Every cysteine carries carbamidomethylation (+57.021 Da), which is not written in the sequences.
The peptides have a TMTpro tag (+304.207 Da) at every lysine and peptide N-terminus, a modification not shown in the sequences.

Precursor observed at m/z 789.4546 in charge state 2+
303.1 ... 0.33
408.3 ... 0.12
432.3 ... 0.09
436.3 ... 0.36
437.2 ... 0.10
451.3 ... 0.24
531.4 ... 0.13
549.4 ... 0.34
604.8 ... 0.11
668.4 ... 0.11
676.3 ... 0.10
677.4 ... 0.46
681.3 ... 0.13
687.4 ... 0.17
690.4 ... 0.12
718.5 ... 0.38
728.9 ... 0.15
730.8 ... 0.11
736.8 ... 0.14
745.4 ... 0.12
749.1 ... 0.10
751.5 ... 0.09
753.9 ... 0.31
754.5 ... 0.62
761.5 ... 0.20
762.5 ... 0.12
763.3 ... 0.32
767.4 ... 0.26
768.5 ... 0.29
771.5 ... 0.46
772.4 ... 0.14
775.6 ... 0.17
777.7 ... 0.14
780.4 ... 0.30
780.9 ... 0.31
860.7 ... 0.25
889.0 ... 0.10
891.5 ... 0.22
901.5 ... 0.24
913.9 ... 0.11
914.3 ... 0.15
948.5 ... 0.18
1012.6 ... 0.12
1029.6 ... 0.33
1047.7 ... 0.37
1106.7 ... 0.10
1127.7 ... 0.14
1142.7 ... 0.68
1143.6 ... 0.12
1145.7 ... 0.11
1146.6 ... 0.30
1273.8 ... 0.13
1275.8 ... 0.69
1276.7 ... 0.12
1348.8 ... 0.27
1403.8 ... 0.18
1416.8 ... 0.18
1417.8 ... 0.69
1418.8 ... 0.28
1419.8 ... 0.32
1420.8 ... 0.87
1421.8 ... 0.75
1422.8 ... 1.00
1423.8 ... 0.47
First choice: MLQLTGVVEQR, 99%
PTMs: only the fixed ones | Theoretical neutral mass: 1576.8932 Da | Explained intensity: 36% | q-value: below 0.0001 | From protein: Elongation factor 4 (lepA, A0ABY3WZA8) | Location: 39-49 | Organism: Streptomyces formicae | Order not fixed by the main ion series: L4-T5
Peak identities:
mz,ion
303.1,y_2
432.3,y_3
687.4,y_6
901.5,y_8
451.3,y_8^2
1029.6,y_9
1142.7,y_10
436.3,b_1
549.4,b_2
677.4,b_3
891.5,b_5
948.5,b_6
1047.7,b_7
1146.6,b_8
1275.8,b_9
1403.8,b_10
1012.6,y_9-NH3
408.3,a_1
531.4,b_2-H2O or y_4
780.9,parent-H2O^2
437.2,b_1 isotope
1143.6,y_10 isotope
1276.7,b_9 isotope

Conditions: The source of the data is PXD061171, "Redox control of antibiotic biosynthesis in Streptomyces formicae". The sample was obtained from Streptomyces formicae. Recorded for this sample: material: whole-cell biomass; medium: SFM agar; time: 5 days growth. Proteolytic enzyme: trypsin. Note that the data were acquired on Orbitrap Eclipse with CID fragmentation. Fragment masses are of low resolution, good to about 0.5 m/z.